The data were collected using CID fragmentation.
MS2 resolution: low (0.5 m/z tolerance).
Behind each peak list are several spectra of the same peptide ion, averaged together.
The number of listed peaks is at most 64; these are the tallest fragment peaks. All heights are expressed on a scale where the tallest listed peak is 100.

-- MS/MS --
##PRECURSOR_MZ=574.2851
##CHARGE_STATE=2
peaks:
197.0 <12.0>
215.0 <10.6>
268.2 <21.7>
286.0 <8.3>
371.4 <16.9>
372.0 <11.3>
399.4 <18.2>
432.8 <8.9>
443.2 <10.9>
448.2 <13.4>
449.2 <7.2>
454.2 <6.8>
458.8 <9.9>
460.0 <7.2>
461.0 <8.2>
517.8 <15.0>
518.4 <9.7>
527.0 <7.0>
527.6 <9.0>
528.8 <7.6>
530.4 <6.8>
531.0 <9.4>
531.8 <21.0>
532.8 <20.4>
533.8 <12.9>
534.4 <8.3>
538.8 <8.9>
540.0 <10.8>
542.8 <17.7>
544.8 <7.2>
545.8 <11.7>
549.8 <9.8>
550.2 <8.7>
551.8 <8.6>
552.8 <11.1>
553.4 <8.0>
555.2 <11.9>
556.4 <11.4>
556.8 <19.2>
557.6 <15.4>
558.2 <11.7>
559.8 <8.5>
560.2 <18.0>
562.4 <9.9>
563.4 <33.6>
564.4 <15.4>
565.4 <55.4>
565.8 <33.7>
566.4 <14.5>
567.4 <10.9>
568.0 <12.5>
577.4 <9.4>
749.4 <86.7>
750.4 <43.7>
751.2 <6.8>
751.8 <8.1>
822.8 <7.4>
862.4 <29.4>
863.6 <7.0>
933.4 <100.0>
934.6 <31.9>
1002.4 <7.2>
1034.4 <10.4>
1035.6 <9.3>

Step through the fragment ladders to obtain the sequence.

Taking the precursor at m/z 574.2851 with its charge of 2+, we get a neutral mass of 1146.556 Da.

From the C-terminus, the y series, with water plus one proton (19.018) as its origin:
y(n) 448.2: +429.2 = an open gap
y(n) 563.4: +115.2 = D
y(n) 749.4: +186.0 = W
y(n) 862.4: +113.0 = L/I
y(n) 933.4: +71.0 = A
y(n) 1034.4: +101.0 = T
Interval from the last y ion to the full peptide (MH+): 113.2 = L/I

b ions read from the N-terminal end; the starting point is a proton (1.007):
b2 215.0: +214.0 = a gap that could be D + V, or L/I + T
b4 399.4: +184.4 = a gap that could be A + L/I, or P + S

The steps fix LTALWD[gap 429.2], where a mass stands for residues that they leave open. Leu and Ile weigh the same, so both are written L.

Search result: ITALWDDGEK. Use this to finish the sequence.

429.2 Da is DGEK, whose residues add up to 429.186.
Calculated mass 1146.556 Da; observed 1146.556 Da.

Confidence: high
What each peak is:
  215.0 b2
  268.2 b3-H2O
  371.4 a4
  399.4 b4
  448.2 y4
  517.8 y9 2+
  563.4 y5
  564.4 y5 isotope
  565.4 precursor-H2O 2+
  749.4 y6
  750.4 y6 isotope
  862.4 y7
  863.6 y7 isotope
  933.4 y8
  934.6 y8 isotope
  1034.4 y9